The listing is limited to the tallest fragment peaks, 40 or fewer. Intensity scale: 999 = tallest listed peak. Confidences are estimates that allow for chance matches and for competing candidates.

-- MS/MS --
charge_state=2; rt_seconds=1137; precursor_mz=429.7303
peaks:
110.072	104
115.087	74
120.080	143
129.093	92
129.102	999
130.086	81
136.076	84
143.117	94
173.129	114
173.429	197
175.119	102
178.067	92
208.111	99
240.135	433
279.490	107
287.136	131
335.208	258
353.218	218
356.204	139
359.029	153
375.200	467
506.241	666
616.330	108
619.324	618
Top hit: [Gln->pyro-Glu]-QKLMARE
Estimated confidence: probable, 95%
PTMs: cyclisation to pyroglutamate on the N-terminus
Calculated mass: 857.4429 Da
Precursor error: +3.6 ppm
Cleavages seen: 4 of 6
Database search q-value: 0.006
Precursor neutral mass: 857.446 Da
Fragment assignments: b2 = 240.135, y2-17 = 287.136, b3-18 = 335.208, b3 = 353.218, b6^2+ = 356.204, y3 = 375.200, y4 = 506.241, y5 = 619.324

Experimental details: The sample originates from Homo sapiens. Recorded for this sample: strain: HepG2; material: cell lysate; extract: RNA pulldown, in-gel tryptic digest. Protein digestion was performed with trypsin. The instrument was Orbitrap Fusion, and the fragmentation method was HCD.